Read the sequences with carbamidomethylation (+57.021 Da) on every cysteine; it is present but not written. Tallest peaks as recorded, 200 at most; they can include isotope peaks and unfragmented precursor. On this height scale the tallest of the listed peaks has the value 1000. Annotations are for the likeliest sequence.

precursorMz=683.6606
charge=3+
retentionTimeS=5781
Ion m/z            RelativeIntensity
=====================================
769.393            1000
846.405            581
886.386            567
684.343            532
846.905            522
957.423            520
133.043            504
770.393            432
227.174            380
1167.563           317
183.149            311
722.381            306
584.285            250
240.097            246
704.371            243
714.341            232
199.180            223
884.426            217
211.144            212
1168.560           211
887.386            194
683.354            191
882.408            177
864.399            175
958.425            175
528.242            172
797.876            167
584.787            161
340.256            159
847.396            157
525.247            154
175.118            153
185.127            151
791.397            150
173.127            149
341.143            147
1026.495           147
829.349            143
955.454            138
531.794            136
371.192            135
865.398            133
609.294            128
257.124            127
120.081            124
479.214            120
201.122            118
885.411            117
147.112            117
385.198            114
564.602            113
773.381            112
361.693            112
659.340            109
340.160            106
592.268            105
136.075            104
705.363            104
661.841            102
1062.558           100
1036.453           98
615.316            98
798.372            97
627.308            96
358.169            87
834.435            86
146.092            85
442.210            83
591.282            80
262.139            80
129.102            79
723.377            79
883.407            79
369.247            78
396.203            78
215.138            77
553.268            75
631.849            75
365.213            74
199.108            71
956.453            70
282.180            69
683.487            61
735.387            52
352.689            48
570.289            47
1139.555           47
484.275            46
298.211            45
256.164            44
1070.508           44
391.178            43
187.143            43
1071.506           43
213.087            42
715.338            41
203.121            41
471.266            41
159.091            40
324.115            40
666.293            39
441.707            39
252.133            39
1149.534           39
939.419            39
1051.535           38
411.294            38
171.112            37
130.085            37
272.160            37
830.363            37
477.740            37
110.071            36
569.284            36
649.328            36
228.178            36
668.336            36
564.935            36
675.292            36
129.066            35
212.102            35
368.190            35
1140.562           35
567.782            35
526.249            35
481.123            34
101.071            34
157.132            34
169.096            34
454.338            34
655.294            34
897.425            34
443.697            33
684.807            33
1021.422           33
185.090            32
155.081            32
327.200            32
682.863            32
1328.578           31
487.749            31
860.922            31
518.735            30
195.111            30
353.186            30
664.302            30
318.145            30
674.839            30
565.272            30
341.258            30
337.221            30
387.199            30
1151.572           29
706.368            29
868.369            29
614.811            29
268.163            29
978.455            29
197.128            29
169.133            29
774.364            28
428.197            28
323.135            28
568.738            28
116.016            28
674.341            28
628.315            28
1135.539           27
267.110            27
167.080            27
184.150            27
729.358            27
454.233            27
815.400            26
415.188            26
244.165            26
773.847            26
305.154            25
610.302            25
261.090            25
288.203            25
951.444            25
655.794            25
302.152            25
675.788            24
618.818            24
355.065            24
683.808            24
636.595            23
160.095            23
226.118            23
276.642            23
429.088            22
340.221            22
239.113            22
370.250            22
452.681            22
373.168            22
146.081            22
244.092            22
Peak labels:
a1	101.071
Imm-H	110.071
int. AG	129.066
y1-H2O	129.102
y1-NH3	130.085
Imm-C(cam)	133.043
y1	147.112
int. PG	155.081
int. LA-CO	157.132
int. GL	171.112
int. PL-CO	183.149
int. PL-CO isotope	184.150
int. LA	185.127
int. PP	195.111
int. TP	199.108
int. PL	211.144
b2-H2O	239.113
b2-NH3	240.097
int. AGN(deam)	244.092
int. PPG	252.133
b2	257.124
y2	262.139
int. HE	267.110
int. PGL	268.163
int. PLA	282.180
y5-H2O++	305.154
b3-H2O	340.160
b3-NH3	341.143
b3	358.169
y3-H2O	373.168
y3	391.178
y7++	415.188
int. PGLC	428.197
int. CPLA	442.210
y8++	443.697
y9++	479.214
int. PPGLC	525.247
int. PPGLC isotope	526.249
y4	528.242
y16+++	564.602
y16+++ isotope	564.935
y16+++ 2nd isotope	565.272
y11++	584.285
y11++ isotope	584.787
b6-H2O	591.282
b6-NH3	592.268
b6	609.294
b6 isotope	610.302
y5	627.308
y5 isotope	628.315
y12-H2O++	655.294
y12-H2O++ isotope	655.794
y12++	664.302
b7-H2O	704.371
b7-NH3	705.363
b7-NH3 isotope	706.368
y6	714.341
y6 isotope	715.338
b7	722.381
y15++	797.876
y15++ isotope	798.372
y16++	846.405
y16++ isotope	846.905
b8-H2O	864.399
b8-H2O isotope	865.398
y8-H2O	868.369
b8	882.408
b8 isotope	883.407
b17-H2O++	885.411
y8	886.386
y8 isotope	887.386
y9-H2O	939.419
y9	957.423
y9 isotope	958.425
y10	1070.508
y10 isotope	1071.506
y11-H2O	1149.534
y11	1167.563
y11 isotope	1168.560
Possible peptides:
  QQTPPGLCPLAGN(deam)SVHEDK (almost certain)
PTMs: deamidation on N13
Calculated mass: 2047.9633 Da
Mass error: -1.6 ppm
Protein: Oligoribonuclease, mitochondrial (REXO2, Q9Y3B8)
Position in protein: 130-148
Protein's organism: Homo sapiens
Precursor neutral mass: 2047.960 Da
Order taken from the database: P5-G6

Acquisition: The sample is from Homo sapiens. Proteolysis was carried out with trypsin. Precursors were fragmented using HCD.